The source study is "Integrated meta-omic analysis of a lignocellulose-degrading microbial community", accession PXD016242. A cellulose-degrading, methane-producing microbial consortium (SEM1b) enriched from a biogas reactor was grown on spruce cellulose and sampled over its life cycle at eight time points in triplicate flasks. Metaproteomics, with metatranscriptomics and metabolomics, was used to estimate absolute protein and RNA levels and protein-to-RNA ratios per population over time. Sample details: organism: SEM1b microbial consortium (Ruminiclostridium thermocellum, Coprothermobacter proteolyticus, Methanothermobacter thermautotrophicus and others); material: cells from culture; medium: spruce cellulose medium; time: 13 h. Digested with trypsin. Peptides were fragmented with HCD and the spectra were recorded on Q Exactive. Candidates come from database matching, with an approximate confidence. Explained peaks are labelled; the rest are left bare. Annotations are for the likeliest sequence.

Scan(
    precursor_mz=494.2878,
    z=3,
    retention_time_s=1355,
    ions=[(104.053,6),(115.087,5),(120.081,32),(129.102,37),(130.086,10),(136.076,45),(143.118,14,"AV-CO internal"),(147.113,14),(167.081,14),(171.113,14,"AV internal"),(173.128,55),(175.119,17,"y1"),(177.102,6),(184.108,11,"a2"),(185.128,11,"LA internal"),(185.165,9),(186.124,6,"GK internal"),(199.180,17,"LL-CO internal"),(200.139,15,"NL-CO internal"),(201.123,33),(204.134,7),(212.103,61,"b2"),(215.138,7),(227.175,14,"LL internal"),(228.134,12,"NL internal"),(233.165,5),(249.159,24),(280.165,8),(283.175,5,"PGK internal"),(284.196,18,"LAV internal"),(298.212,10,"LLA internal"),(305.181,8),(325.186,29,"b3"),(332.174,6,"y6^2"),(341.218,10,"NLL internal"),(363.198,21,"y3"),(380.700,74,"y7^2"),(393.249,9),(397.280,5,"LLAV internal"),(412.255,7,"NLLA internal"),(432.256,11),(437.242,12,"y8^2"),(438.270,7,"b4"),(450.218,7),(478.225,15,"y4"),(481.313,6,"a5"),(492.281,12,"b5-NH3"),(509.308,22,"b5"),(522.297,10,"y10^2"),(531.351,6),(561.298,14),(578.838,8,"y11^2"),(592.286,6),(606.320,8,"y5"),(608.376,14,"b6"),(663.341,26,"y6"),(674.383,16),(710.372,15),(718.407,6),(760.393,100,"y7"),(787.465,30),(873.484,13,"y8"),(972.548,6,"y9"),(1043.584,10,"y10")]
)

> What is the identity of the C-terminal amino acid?
That is arginine (R).

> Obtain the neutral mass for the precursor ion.
Applying (m/z − 1.00728) × 3 yields 1479.842 Da.

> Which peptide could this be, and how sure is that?
PNLLAVLPGKDTSR, 0.99

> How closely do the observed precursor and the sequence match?
Expected m/z 494.2876; deviation +0.4 ppm.

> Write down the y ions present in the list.
y1, y3, y4, y5, y6, y7, y8, y9, y10 and y11.